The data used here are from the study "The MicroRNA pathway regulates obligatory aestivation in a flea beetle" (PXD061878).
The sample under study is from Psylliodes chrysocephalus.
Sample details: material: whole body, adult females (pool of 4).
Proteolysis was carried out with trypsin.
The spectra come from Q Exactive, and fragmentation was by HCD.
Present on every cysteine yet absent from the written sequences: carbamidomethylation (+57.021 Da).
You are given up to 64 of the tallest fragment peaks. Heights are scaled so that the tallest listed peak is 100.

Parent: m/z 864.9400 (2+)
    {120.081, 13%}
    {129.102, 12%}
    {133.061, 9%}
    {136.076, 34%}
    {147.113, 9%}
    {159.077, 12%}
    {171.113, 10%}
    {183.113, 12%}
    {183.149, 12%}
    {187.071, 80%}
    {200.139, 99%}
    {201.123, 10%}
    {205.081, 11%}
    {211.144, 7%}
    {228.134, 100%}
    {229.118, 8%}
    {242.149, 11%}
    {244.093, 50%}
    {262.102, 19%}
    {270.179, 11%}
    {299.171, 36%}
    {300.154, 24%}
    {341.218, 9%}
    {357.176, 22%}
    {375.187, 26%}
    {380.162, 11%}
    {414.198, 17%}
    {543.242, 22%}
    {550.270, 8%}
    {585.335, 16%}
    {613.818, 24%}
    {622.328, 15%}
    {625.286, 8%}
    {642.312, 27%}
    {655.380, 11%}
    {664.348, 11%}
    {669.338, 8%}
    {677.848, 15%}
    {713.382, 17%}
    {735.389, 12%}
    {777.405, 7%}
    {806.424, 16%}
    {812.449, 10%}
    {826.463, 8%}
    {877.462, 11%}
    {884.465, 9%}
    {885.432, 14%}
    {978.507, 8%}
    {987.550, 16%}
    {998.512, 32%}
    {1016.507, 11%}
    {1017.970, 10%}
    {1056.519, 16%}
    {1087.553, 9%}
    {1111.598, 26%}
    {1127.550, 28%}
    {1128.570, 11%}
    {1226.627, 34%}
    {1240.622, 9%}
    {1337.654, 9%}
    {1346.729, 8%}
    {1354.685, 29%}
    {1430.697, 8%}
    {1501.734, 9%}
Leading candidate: NLADEVKDLLDQIGEG - 99%
Share of listed intensity explained: 66%; Protein match: Myosin heavy chain, muscle (PSYICH_LOCUS1747, A0A9P0CBR1); Residues: 1501-1516; Cleavage: one end was not made by the enzyme
Fragment matches: b2 at 228.13, a2 at 200.14, y2-H2O at 187.07, y3-H2O at 244.09, b3 at 299.17, b11 at 1226.63, b9 at 998.51, b12 at 1354.69, b6 at 642.31, b10 at 1111.60, y4 at 375.19, b11²⁺ at 613.82, int(LAD) at 300.15, b5 at 543.24, y4-H2O at 357.18, y3 at 262.10, b4 at 414.20, b12²⁺ at 677.85, b8 at 885.43, y2 at 205.08, int(QI) at 242.15, int(EV-CO) at 201.12, int(IG) at 171.11, b12-NH3 at 1337.65, y14 at 1501.73, y10 at 1087.55, y13 at 1430.70, int(EV) at 229.12, b6-NH3 at 625.29, b12-NH3²⁺ at 669.34